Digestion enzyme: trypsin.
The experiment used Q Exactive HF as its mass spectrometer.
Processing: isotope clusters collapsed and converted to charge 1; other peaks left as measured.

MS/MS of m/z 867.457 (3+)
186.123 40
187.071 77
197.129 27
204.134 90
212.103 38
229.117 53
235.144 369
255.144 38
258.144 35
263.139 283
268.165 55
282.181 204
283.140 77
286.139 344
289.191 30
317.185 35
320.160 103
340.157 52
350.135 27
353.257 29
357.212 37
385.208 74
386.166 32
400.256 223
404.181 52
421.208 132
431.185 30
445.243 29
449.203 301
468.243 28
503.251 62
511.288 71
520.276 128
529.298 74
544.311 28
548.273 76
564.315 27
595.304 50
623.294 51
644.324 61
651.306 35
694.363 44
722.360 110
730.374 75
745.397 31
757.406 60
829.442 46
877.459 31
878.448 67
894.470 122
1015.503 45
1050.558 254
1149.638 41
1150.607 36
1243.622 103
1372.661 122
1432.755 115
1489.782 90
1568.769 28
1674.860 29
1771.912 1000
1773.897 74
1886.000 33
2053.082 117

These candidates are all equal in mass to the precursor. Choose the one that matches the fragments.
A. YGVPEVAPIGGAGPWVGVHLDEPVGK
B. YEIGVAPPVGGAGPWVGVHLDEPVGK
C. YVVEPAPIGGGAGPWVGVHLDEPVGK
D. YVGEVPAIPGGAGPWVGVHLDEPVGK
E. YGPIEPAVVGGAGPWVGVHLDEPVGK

D, namely YVGEVPAIPGGAGPWVGVHLDEPVGK. Matched b and y ions: 13 for A, 14 for B, 13 for C, 19 for D and 13 for E.

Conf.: firm, 99%
Matched peaks: 1771.912 = y18+, 235.144 = a2+, 286.139 = internal-VGE, 449.203 = b4+, 263.139 = b2+, 1050.558 = y10+, 400.256 = y4+, 282.181 = internal-PAI, 421.208 = a4+, 520.276 = a5+, 894.470 = y8+, 2053.082 = y21+, 1432.755 = y13+, 320.160 = b3+, 204.134 = y2+, 1489.782 = y14+, 187.071 = internal-GE, 283.140 = internal-PGGA, 548.273 = b5+, 385.208 = internal-VGEV, 529.298 = y5+, 511.288 = y5-H2O+, 644.324 = y6+, 757.406 = y7+, 268.165 = internal-VPA, 229.117 = internal-EV, 829.442 = b8+, 1149.638 = y11+, 186.123 = y2-H2O+, 212.103 = internal-PGG, 745.397 = y14++, 877.459 = y18-H2O++, 1674.860 = y17+, 197.129 = internal-VP